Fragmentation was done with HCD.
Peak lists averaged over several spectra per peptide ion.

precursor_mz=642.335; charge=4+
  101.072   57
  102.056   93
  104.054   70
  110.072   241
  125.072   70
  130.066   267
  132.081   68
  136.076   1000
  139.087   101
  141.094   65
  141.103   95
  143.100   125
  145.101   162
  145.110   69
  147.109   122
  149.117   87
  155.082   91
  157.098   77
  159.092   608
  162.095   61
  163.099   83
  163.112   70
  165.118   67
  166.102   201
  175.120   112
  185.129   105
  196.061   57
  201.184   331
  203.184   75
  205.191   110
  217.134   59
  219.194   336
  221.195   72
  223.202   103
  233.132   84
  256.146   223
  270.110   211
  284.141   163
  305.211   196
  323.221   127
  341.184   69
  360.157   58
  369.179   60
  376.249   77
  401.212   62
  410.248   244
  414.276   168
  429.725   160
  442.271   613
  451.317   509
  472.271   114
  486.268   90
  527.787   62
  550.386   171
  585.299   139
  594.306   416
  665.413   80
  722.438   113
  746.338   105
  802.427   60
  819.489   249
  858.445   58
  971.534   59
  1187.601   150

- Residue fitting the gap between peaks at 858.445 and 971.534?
  Observed 113.089, residue mass 113.084, matched to leucine or isoleucine (L/I).

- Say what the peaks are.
  imm Y at 136.076; b1+ at 442.271; imm W at 159.092; y1+ at 451.317; b8++ at 594.306; y5+ at 819.489; y5++ at 410.248; imm H at 110.072; internal PW-CO at 256.146; internal PGD at 270.110; cleaved tag at 305.211; y2+ at 550.386; a1+ at 414.276; internal PW at 284.141; b5++ at 429.725; b8+ at 1187.601; b8-H2O++ at 585.299; y4+ at 722.438; internal PG at 155.082; b6++ at 486.268; y3+ at 665.413; b4++ at 401.212; b7-H2O++ at 527.787; internal PGDV at 369.179; b6+ at 971.534; b5+ at 858.445; internal PFD at 360.157

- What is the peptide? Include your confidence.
  1. [iTRAQ8plex]-HPFDGITDPWYNPGDVK[iTRAQ8plex] - 0.99

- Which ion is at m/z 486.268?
  m/z 486.268: b6++, the first 6 residues (HPFDGI), charge 2+.

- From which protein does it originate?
  Hydrogenase-1 large chain (hyaB, P0ACD8), residues 364 to 380.

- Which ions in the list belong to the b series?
  b1, b4, b5, b6 and b8.